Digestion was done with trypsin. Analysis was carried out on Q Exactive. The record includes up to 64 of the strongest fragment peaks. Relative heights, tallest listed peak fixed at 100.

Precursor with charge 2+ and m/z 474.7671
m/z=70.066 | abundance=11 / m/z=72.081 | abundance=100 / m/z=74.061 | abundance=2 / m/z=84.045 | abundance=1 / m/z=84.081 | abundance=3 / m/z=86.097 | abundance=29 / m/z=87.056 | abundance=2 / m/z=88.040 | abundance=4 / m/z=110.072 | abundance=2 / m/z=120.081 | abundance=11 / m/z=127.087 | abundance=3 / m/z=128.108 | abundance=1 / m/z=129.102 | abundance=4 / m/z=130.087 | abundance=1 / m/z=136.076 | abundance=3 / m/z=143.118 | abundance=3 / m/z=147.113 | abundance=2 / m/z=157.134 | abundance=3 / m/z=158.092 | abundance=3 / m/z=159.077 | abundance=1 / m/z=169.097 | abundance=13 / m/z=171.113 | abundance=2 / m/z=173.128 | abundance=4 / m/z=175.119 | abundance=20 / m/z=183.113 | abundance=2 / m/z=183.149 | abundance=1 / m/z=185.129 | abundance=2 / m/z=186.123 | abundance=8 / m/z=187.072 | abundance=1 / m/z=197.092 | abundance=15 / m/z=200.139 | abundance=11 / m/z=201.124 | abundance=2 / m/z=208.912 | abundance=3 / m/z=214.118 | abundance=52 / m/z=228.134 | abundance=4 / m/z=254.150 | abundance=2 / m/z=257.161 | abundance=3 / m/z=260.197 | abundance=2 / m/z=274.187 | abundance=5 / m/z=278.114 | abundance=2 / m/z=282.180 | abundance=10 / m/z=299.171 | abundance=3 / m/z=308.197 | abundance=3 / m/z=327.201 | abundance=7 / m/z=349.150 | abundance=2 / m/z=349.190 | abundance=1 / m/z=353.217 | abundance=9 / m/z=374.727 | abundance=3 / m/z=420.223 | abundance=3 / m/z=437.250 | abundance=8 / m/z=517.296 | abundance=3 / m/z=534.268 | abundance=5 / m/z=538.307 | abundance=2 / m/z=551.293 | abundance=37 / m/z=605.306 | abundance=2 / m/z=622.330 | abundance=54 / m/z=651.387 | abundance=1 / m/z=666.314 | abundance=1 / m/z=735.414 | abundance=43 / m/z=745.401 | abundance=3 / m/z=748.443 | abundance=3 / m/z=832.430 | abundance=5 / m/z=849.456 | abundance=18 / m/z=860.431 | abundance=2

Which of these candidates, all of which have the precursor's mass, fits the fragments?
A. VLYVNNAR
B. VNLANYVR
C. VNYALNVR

Answer: B
How many b and y ions does each candidate match? 2 for A, 9 for B and 5 for C.

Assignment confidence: 99%
Fragment ions:
ion	m/z
imm V	72.081
imm L/I	86.097
imm N	87.056
imm Y	136.076
int LA-CO	157.134
y1-NH3	158.092
y1	175.119
int LA	185.129
a2	186.123
b2-NH3	197.092
int NL-CO	200.139
b2	214.118
int NL	228.134
y2-NH3	257.161
y2	274.187
int NY	278.114
int NLA	299.171
b3	327.201
int ANY	349.150
y3-NH3	420.223
y3	437.250
y4-NH3	534.268
y4	551.293
y5-NH3	605.306
y5	622.330
y6	735.414
y7-NH3	832.430
y7	849.456